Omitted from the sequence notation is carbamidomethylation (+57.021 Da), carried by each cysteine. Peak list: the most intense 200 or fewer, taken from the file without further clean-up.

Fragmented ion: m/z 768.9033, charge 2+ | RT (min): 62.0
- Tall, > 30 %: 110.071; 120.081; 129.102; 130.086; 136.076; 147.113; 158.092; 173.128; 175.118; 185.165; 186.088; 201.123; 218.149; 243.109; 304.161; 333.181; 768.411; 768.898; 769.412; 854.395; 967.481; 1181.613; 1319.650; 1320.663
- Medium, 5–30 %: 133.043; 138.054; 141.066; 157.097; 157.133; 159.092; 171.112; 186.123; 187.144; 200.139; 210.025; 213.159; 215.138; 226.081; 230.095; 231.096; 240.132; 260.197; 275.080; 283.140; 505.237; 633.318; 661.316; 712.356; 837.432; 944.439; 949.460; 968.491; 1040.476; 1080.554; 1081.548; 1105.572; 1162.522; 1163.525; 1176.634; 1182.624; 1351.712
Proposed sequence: not identified
Precursor neutral mass: 1535.792 Da

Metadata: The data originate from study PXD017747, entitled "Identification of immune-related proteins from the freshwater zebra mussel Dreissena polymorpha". This one is from Dreissena polymorpha. Proteins were subjected to digestion with trypsin. The experiment used Q Exactive HF as its mass spectrometer.